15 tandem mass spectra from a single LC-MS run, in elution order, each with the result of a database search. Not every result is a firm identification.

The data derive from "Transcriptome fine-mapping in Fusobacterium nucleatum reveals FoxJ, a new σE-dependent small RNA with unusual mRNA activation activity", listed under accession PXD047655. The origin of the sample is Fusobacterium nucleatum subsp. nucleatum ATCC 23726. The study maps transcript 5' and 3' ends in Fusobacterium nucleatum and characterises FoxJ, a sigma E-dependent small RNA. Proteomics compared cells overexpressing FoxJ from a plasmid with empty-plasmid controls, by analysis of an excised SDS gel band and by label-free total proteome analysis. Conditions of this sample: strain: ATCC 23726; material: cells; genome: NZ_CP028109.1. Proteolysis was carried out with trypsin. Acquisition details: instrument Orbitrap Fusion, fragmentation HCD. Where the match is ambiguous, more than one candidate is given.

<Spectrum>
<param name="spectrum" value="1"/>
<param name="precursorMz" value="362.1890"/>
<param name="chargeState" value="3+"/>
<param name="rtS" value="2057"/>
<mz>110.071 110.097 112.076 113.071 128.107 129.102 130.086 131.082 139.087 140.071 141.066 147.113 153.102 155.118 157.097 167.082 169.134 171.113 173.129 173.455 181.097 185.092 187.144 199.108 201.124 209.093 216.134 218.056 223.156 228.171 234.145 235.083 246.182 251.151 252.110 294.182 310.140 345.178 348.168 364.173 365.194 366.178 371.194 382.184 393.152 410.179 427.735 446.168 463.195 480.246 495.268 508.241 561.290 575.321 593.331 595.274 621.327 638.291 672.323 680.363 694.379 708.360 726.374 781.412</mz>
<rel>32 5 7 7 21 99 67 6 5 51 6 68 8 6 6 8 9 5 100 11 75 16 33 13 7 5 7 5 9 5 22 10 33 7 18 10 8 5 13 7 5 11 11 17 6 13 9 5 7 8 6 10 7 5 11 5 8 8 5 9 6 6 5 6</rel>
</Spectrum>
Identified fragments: none
First choice: none found
Measured neutral mass: 1083.545 Da

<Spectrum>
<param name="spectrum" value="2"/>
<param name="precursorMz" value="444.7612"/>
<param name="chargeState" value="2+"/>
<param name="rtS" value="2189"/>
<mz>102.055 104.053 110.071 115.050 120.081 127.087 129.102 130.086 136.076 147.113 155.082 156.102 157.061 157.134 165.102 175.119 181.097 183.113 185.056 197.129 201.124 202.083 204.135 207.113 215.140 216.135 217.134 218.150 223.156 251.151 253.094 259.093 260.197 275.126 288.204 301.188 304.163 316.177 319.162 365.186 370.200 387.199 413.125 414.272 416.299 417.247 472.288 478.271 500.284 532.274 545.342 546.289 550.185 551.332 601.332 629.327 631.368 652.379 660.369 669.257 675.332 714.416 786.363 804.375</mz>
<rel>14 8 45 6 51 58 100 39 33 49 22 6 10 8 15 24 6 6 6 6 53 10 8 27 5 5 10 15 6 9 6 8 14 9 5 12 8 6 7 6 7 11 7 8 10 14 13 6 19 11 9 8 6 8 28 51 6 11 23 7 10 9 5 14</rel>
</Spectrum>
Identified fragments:
102.055 Imm-E
129.102 y1-H2O
130.086 y1-NH3
147.113 y1
260.197 y2
387.199 b3
472.288 a4
500.284 b4
601.332 a5
629.327 b5
First choice: RETIELK (confidence 0.50); or something else (confidence 0.50)
Measured neutral mass: 887.508 Da
Further peaks fit a co-eluting peptide: SNLSKEEEIER, 3+, precursor 445.22. Ions: y1 175.119, b2 202.083, y2 304.163, y3 417.247, y4 546.289, y5 675.332, y6 804.375

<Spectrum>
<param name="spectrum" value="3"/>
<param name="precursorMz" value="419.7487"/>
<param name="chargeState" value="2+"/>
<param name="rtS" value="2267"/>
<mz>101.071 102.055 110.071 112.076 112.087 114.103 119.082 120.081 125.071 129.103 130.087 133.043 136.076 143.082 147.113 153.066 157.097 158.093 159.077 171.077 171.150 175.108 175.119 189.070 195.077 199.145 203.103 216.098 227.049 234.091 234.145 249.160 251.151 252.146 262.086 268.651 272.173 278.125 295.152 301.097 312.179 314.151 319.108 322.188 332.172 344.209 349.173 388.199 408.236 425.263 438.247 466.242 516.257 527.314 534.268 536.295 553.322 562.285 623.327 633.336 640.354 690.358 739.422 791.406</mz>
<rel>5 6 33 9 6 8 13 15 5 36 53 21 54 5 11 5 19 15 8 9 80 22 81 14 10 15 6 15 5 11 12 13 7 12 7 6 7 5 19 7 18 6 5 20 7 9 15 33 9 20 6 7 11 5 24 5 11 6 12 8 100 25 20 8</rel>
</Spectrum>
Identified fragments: none
First choice: unassigned
Measured neutral mass: 837.483 Da

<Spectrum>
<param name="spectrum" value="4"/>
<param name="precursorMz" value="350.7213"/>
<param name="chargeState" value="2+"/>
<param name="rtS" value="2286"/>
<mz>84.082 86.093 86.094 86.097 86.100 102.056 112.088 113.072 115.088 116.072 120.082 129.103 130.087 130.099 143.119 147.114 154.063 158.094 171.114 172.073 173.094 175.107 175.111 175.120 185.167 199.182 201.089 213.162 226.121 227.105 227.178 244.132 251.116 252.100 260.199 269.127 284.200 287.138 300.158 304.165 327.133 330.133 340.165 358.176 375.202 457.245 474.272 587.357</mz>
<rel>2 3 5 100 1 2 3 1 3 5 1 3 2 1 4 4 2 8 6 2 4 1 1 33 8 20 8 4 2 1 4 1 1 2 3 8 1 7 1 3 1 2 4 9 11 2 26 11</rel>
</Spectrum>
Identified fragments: none
First choice: unidentified
Measured neutral mass: 699.428 Da

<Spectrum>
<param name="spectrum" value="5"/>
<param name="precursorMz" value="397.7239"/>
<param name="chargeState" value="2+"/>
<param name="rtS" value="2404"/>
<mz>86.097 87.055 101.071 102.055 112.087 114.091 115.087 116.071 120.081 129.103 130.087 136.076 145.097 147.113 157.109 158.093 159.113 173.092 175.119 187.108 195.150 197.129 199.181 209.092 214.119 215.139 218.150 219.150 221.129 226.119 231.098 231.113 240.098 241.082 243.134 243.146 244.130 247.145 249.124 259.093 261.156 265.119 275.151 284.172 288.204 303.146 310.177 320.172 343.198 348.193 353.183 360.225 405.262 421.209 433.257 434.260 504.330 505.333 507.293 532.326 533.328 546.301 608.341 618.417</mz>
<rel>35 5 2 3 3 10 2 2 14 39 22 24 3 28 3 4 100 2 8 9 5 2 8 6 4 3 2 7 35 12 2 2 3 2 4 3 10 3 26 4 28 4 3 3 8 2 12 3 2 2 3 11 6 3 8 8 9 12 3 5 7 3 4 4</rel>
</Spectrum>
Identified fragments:
87.055 Imm-N
120.081 Imm-F
129.103 y1-H2O
130.087 y1-NH3
147.113 y1
159.113 a2
187.108 b2
243.146 y2-H2O
244.130 y2-NH3
261.156 y2
343.198 y3-NH3
348.193 int VTF
360.225 y3
507.293 y4
608.341 y5
First choice: SVTFVNK (confidence 0.90)
Molecular formula: C36H59N9O11; Share of listed intensity explained: 46%; Species: Fusobacterium nucleatum; Measured neutral mass: 793.433 Da

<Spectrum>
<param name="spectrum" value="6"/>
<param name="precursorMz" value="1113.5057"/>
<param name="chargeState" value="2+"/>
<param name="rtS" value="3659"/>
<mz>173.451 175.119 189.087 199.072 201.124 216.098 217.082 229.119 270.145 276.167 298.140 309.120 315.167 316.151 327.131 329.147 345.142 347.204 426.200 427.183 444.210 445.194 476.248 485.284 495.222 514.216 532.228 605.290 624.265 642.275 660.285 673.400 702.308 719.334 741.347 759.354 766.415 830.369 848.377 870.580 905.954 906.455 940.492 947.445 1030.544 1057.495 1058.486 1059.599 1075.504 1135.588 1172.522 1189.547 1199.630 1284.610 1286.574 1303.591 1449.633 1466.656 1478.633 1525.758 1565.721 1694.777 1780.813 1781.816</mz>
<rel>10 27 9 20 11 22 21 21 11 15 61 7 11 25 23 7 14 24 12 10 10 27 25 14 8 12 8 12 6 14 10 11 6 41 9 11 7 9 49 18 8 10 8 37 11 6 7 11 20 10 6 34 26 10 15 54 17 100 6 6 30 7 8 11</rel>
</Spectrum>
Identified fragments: none
First choice: unassigned
Measured neutral mass: 2224.997 Da
Seems to contain ions of: DTVESQVYNNQVENEEATR, 2+, precursor 1113.00. Ions: y1 175.119, b2 217.082, y2 276.167, b3 316.151, y3 347.204, b4 445.194, y4 476.248, b5 532.228, y5 605.290, b6 660.285, y6 719.334, b7 759.354, y7 848.377, y8 947.445, y9 1075.504, y10 1189.547, y11 1303.591, y12 1466.656, y13 1565.721, y15 1780.813

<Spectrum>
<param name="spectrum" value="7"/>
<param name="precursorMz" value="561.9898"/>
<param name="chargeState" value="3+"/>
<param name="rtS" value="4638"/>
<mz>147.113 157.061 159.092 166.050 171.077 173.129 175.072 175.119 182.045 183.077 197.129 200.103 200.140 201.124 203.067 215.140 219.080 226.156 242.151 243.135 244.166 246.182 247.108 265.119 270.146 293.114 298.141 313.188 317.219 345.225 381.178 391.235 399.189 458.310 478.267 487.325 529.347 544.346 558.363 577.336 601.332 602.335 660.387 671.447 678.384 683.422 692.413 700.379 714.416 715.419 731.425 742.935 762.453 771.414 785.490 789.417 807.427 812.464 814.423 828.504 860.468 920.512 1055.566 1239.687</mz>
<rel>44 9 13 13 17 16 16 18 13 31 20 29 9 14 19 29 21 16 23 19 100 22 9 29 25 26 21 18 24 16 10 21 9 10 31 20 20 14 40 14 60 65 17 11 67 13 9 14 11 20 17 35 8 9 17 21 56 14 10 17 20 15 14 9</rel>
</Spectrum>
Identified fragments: none
First choice: no peptide assigned
Measured neutral mass: 1682.948 Da

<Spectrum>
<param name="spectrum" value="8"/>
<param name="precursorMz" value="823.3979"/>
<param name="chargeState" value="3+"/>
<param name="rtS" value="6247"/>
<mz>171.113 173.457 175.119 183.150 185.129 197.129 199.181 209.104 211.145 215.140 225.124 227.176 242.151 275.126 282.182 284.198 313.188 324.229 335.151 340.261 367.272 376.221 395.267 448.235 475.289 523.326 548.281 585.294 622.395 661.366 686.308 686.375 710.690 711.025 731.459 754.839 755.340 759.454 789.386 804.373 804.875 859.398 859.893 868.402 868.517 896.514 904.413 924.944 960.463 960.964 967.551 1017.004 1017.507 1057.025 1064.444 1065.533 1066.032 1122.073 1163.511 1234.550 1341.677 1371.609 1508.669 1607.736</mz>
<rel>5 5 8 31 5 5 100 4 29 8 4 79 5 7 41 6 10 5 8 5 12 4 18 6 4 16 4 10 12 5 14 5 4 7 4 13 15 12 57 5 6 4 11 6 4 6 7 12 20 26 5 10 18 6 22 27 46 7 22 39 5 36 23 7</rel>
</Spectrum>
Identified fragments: none
First choice: unidentified
Measured neutral mass: 2467.172 Da

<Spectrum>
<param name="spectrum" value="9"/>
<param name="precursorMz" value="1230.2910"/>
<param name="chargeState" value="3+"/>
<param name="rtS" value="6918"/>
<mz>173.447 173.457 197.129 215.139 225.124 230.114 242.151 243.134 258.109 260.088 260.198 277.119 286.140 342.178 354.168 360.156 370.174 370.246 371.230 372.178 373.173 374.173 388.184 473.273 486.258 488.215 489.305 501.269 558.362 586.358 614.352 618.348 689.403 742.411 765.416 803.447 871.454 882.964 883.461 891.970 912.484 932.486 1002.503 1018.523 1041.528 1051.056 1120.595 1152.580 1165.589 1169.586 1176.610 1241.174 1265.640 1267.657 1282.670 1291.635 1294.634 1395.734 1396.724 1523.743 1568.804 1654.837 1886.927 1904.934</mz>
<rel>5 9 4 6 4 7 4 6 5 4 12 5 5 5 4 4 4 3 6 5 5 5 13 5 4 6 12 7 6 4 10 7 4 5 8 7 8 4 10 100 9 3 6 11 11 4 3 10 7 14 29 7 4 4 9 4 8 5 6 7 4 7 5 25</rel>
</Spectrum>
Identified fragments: none
First choice: no reliable match
Measured neutral mass: 3687.851 Da

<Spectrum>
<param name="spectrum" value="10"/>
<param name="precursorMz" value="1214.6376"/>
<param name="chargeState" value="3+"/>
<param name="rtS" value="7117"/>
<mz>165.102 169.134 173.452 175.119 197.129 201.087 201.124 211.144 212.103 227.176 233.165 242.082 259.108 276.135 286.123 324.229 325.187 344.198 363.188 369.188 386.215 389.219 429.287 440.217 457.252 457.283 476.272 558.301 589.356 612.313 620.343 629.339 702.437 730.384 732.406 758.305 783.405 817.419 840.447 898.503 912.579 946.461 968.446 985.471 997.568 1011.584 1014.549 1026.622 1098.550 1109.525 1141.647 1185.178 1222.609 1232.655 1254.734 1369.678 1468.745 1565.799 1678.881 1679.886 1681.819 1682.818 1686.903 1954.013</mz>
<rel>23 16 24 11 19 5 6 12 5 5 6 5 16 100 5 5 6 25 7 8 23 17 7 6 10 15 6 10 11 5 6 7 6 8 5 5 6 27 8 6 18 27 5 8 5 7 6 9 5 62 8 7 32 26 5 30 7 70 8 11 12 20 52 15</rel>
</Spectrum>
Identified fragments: none
First choice: unknown
Measured neutral mass: 3640.891 Da

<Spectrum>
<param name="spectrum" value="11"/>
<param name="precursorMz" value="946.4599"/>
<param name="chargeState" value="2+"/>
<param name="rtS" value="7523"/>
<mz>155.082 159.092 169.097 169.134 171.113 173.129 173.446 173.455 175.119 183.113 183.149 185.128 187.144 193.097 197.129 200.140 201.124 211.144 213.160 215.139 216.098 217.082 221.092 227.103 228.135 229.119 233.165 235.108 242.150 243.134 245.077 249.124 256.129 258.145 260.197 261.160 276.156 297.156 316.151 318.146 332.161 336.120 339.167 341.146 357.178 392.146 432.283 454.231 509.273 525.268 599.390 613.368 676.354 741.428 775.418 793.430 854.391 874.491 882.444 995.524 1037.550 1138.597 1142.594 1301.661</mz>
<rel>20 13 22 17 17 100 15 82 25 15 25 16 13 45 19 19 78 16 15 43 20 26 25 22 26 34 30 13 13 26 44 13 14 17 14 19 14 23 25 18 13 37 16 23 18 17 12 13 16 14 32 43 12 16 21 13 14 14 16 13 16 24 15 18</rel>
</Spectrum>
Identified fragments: none
First choice: none found
Measured neutral mass: 1890.905 Da

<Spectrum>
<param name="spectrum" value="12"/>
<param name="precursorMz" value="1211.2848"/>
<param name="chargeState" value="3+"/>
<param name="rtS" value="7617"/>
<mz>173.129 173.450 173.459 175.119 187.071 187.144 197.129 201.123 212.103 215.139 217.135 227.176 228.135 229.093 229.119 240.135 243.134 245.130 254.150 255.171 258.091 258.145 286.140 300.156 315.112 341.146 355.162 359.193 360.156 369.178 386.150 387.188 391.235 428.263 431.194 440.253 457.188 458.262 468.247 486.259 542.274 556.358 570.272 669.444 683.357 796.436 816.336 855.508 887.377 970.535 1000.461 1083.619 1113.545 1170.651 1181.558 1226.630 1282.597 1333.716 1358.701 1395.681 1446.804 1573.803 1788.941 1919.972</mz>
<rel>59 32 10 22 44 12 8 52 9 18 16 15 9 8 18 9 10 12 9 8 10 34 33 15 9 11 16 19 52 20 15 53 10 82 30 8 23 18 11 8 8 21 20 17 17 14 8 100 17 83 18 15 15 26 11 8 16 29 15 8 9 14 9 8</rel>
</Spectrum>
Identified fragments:
173.129 a2
175.119 y1
201.123 b2
240.135 b3-H2O
254.150 int PGV
258.145 b3
286.140 int GEV
300.156 int IGE
315.112 int PC[+57.0215]G
359.193 a4
360.156 int PFD
369.178 b4-H2O
386.150 int APC[+57.0215]G
387.188 b4
391.235 y7-NH3^2+
428.263 y4
431.194 int PFDA
457.188 int PC[+57.0215]GAA
458.262 a5
468.247 b5-H2O
486.259 b5
556.358 y5
570.272 int PC[+57.0215]GAAL
669.444 y6
855.508 y8
1358.701 y25^2+
1573.803 y29^2+
First choice: SIGEVPFDAPC[+57.0215]GAALLLM[+15.9949]NNNVYSINGEIKPGVR (confidence 0.90)
Molecular formula: C159H255N43O50S2; Share of listed intensity explained: 56%; Species: Fusobacterium nucleatum; Measured neutral mass: 3630.833 Da

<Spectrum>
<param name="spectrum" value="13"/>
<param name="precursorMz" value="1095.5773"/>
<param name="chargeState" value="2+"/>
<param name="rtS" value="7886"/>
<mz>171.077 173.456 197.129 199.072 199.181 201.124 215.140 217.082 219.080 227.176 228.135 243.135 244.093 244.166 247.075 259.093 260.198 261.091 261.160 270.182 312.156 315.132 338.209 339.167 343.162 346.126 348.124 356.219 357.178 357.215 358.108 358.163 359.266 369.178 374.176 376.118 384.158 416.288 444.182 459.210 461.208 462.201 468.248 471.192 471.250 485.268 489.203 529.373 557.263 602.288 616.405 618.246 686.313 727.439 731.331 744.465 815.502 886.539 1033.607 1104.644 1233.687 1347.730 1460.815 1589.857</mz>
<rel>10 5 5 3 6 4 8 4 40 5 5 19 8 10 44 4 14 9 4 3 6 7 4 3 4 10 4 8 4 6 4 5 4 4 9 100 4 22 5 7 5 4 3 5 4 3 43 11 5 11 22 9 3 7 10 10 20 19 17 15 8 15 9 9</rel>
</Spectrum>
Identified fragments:
260.198 y2
First choice: GINEGIINIIGDESVGFAMIK (confidence 0.35); or something else (confidence 0.65)
Measured neutral mass: 2189.140 Da
Further peaks fit a co-eluting peptide: DMELIELNEAFAAQSLGVIK, 2+, precursor 1096.07. Ions: b2 247.075, y3 359.266, b3 376.118, y4 416.288, b4 489.203, y5 529.373, b5 602.288, y6 616.405, b6 731.331, y7 744.465, y8 815.502, y9 886.539, y10 1033.607, y11 1104.644, y12 1233.687, y13 1347.730, y14 1460.815, y15 1589.857

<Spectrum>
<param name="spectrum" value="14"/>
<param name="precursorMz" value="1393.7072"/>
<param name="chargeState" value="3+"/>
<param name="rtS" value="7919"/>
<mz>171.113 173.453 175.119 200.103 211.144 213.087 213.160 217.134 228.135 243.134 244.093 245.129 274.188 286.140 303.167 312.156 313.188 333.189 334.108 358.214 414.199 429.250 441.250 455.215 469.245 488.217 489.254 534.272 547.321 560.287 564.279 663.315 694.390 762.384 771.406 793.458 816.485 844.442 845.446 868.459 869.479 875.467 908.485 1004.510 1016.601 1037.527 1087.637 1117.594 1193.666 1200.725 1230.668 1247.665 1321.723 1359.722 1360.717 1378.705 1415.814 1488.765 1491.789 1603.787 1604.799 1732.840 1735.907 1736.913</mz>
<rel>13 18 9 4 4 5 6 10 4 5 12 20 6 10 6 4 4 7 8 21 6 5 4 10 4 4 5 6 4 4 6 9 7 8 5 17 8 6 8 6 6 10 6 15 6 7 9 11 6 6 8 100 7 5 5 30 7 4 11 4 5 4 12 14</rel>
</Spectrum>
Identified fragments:
175.119 y1
286.140 int AVD
312.156 int P[+15.9949]TP
333.189 y3
358.214 int PFL
429.250 y4-NH3
455.215 int PIED
488.217 int DQPF
489.254 int PFLM
547.321 y5
694.390 y6
793.458 y7
868.459 y15^2+
908.485 y8
1037.527 y9
1247.665 y11
1378.705 y12
1491.789 y13
1735.907 y15
1736.913 y15 isotope
First choice: ILELM[+15.9949]EAVDNYIP[+15.9949]TPERAIDQPFLMPIEDVFTITGR (confidence 0.40); or ILELM[+15.9949]EAVDNYIPTP[+15.9949]ERAIDQPFLMPIEDVFTITGR (confidence 0.40); or something else (confidence 0.20)
Species: Fusobacterium nucleatum; Measured neutral mass: 4178.100 Da

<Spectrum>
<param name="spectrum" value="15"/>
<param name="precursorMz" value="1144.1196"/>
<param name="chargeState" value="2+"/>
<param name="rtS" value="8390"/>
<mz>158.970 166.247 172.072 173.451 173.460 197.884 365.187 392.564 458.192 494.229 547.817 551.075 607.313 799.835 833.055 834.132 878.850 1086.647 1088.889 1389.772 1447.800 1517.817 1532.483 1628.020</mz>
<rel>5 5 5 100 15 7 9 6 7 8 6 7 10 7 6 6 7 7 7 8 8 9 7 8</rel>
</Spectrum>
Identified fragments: none
First choice: unassigned
Measured neutral mass: 2286.225 Da